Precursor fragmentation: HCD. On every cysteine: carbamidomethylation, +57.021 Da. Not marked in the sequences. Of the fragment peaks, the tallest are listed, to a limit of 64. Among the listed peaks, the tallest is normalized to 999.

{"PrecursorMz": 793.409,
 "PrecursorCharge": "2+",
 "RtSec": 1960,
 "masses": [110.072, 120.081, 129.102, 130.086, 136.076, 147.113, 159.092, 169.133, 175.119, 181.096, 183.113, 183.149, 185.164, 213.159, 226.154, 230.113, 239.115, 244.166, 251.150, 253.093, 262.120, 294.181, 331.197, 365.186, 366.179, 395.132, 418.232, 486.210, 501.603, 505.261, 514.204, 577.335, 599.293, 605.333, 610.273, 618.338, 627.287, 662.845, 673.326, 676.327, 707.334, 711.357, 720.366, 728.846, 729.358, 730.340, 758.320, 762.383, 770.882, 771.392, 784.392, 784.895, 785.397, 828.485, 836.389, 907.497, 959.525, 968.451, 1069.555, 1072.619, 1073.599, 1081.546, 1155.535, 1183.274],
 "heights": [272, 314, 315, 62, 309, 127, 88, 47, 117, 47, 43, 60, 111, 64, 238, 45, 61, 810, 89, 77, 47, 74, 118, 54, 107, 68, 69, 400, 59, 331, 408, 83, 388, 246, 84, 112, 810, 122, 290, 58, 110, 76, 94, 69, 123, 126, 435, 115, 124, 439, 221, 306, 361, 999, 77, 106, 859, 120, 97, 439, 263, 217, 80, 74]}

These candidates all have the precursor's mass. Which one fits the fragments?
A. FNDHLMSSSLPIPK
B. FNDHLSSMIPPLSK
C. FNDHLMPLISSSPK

Chosen: C (FNDHLMPLISSSPK). b and y ions matched in the spectrum: 12 for A, 9 for B and 18 for C.

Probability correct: 0.99
Fragment matches: 147.113 [y1], 244.166 [y2], 331.197 [y3], 418.232 [y4], 505.261 [y5], 618.338 [y6], 828.485 [y8], 959.525 [y9], 1072.619 [y10], 605.333 [y11^2+], 662.845 [y12^2+], 262.120 [b2], 514.204 [b4], 627.287 [b5], 758.320 [b6], 968.451 [b8], 1081.546 [b9], 720.366 [b13^2+], 129.102 [y1-18], 130.086 [y1-17], 226.154 [y2-18], 610.273 [b5-17], 711.357 [b13-18^2+], 486.210 [a4], 599.293 [a5], 784.392 [parent-18^2+], 784.895 [parent-17^2+], 251.150 [int HL], 253.093 [int DH], 366.179 [int DHL], 110.072 [imm(H)], 120.081 [imm(F)], 785.397 [parent-17^2+ M+1]